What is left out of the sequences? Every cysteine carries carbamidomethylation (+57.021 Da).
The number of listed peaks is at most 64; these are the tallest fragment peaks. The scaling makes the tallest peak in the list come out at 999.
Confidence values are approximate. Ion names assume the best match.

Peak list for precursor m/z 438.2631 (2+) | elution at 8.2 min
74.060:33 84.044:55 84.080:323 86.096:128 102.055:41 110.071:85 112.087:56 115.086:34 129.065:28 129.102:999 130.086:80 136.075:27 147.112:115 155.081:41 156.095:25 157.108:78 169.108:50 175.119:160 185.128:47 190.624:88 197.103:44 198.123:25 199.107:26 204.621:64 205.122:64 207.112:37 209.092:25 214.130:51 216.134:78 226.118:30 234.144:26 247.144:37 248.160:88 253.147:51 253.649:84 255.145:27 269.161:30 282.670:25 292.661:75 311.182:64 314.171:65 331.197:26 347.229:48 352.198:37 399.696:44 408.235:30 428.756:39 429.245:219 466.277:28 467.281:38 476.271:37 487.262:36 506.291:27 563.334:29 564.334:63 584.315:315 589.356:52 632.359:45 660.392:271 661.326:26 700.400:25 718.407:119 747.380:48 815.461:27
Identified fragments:
74.06 → imm. T
84.04 → imm. E-H2O
84.08 → imm. K-NH3
86.10 → imm. L/I
102.06 → imm. E
129.10 → y1-H2O
130.09 → y1-NH3
147.11 → y1
198.12 → b2-H2O
199.11 → b2-NH3
216.13 → b2
248.16 → y2
269.16 → b3-H2O
347.23 → y3
476.27 → y4
589.36 → y5
660.39 → y6
Possible identities: {"SKALEVTK": "confident, 99%"}
Modifications: none
Chemical formula: C38H70N10O13
Monoisotopic mass: 874.5124 Da
Precursor error: -0.8 ppm
Bond coverage: 6 of 7
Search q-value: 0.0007
Protein: Aldo-keto reductase family 1 member C3 (AKR1C3, P42330)
Protein positions: 32-39
Observed mass: 874.512 Da

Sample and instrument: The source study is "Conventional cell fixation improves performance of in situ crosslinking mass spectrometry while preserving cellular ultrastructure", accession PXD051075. Species in the dataset: Escherichia coli and Homo sapiens. Conditions of this sample: strain: A549; material: cells; treatment: no fixation; dose: 1 mM labeling reagent; time: 30 min labeling; medium: Ham's F-12K with 10% FBS. Proteolysis: trypsin. Mass spectrometer Orbitrap Eclipse, fragmentation HCD.